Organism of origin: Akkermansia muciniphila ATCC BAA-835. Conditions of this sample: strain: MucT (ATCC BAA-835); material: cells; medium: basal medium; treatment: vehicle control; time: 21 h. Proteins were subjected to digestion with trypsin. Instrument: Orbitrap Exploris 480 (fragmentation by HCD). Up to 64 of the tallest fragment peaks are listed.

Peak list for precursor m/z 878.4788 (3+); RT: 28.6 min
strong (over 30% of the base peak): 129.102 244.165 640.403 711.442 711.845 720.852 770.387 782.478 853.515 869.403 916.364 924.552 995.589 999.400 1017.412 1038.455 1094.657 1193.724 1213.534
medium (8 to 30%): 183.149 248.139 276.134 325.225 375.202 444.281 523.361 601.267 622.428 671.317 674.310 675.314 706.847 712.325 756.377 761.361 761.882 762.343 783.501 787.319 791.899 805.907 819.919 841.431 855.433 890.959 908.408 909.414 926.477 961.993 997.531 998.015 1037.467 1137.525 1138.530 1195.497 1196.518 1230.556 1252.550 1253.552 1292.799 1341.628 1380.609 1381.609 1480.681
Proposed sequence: ETSSSSHAETPVKVVVAAAAAPVSLPK (secure)
Mods: none
Error: +2.8 ppm
Neutral mass: 2632.415 Da
Assigned peaks: y2 = 244.17, y4 = 444.28, y6 = 640.40, y7 = 711.44, y8 = 782.48, y9 = 853.52, y10 = 924.55, y11 = 995.59, y12 = 1094.66, y13 = 1193.72, y14 = 1292.80, b8 = 787.32, b9 = 916.36, b10 = 1017.41, b12 = 1213.53, b13 = 1341.63, b13++ = 671.32, b14++ = 720.85, b15++ = 770.39, b16++ = 819.92, b17++ = 855.43, b18++ = 890.96, b19++ = 926.48, b20++ = 961.99, y1-H2O = 129.10, b10-H2O = 999.40, b14-H2O++ = 711.85, int PVK = 325.23, int PVKVV = 523.36, int PVKVVV = 622.43